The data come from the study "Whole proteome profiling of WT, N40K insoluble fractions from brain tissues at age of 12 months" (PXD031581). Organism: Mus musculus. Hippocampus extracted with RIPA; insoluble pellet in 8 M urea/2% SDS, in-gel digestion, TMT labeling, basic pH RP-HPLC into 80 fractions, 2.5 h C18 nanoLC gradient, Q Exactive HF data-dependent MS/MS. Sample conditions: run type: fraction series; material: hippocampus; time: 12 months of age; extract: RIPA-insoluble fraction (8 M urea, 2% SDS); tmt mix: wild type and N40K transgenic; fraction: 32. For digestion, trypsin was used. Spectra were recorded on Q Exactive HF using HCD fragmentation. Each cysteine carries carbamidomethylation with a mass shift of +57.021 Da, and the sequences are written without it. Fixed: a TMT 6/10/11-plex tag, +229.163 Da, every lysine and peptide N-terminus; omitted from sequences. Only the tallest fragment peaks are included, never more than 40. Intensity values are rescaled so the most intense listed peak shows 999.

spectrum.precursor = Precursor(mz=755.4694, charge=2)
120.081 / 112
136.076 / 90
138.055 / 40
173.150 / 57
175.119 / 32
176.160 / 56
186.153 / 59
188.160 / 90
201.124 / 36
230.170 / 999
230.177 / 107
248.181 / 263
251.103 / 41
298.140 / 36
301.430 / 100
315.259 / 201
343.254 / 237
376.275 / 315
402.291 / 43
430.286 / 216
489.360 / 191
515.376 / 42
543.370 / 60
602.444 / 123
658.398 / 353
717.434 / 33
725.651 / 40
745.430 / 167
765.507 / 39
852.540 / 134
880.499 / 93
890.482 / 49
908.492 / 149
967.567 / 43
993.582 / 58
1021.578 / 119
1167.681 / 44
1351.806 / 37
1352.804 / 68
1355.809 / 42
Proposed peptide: LSLDSYLLK
Conf.: confident, 99%
Mods: only the fixed ones; Matched intensity: 77%; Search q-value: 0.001; Protein: Guanine nucleotide exchange factor DBS (Mcf2l, Q64096); Location: 759-767; Measured neutral mass: 1508.924 Da
Interpreted peaks:
y1 376.28
y2 489.36
y3 602.44
y4 765.51
y5 852.54
y6 967.57
y8 1167.68
b1 343.25
b2 430.29
b3 543.37
b4 658.40
b5 745.43
b6 908.49
b7 1021.58
b6-H2O 890.48
a1 315.26
a2 402.29
a3 515.38
a5 717.43
a6 880.50
a7 993.58
SL internal 201.12
SY internal 251.10
Imm-Y 136.08
intact tag 230.17